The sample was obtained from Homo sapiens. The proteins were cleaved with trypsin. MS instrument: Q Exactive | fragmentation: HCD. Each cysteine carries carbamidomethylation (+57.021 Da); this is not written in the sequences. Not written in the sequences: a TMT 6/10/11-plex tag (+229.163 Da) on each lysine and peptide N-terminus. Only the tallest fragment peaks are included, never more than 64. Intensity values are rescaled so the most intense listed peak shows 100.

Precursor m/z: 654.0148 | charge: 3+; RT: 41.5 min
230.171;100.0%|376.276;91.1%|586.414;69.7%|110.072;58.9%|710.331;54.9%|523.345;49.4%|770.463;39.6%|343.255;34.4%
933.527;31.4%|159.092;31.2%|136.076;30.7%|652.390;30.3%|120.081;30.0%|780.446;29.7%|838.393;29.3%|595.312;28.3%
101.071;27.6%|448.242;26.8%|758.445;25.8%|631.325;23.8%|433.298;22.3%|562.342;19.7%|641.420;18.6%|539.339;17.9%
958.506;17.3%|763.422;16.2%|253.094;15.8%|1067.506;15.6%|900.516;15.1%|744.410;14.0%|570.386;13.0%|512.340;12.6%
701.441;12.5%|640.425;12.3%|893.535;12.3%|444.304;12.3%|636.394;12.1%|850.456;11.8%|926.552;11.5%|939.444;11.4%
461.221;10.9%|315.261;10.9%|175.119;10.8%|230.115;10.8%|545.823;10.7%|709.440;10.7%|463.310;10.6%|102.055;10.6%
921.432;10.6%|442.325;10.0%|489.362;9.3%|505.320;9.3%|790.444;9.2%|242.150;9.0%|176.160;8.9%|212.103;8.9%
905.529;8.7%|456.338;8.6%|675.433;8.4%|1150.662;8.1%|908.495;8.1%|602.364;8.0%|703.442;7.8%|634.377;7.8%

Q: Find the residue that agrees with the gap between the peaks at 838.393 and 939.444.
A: The separation is 101.051, consistent with threonine (T) at residue mass 101.048.

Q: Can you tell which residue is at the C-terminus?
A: It is lysine (K).

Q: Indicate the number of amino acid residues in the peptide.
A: Length: 12 residues.

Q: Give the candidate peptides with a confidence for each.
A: SMFDQTQIQEFK (99%)

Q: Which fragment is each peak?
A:
y1 376.276
y2 523.345
y3 652.390
y4 780.446
y5 893.535
b2 448.242
b3 595.312
b5 838.393
b6 939.444
b7 1067.506
y3-H2O 634.377
y4-NH3 763.422
b6-H2O 921.432
imm. Q 101.071
imm. E 102.055
imm. F 120.081
cleaved tag 230.171

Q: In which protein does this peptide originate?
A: Myosin regulatory light chain 11 (MYL11, Q96A32), residues 20 to 31.